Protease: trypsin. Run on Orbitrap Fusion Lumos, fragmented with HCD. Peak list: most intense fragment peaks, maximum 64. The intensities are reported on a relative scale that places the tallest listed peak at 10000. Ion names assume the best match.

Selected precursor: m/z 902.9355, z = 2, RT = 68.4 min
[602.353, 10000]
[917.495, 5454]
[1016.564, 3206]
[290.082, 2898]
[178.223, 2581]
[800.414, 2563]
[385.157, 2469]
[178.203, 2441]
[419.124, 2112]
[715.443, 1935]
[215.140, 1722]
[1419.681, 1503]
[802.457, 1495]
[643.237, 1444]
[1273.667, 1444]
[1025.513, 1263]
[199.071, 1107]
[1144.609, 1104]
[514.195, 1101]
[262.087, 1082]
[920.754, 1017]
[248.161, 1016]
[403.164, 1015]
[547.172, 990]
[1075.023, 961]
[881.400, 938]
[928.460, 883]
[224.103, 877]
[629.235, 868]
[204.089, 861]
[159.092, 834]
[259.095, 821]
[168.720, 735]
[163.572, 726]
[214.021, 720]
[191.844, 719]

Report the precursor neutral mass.
M = (m/z − 1.00728) × 2 = 1803.856 Da.

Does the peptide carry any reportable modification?
Yes. Present: carbamidomethylation on C3 and deamidation on N8.

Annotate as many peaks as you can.
248.161 = y2; 602.353 = y6; 715.443 = y7; 917.495 = y9; 1016.564 = y10; 1273.667 = y12; 403.164 = b3; 385.157 = b3-18; 514.195 = b4-18; 643.237 = b5-18; 215.140 = a2; 262.087 = internal C(+57.02)E-28; 290.082 = internal C(+57.02)E; 419.124 = internal C(+57.02)EE

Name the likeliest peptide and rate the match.
EIC(+57.02)EEQVN(+0.98)SLPGSITK
Conf.: 98%

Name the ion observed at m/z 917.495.
The peak at m/z 917.495 is y9: the last 9 residues (NSLPGSITK), charge 1+.

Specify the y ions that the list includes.
y2, y6, y7, y9, y10 and y12.

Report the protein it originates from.
Complement C3 (C3, H9EXI6), residues 1156 to 1171; the same sequence is also encoded elsewhere (other genes: 1).

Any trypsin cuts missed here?
Zero missed sites.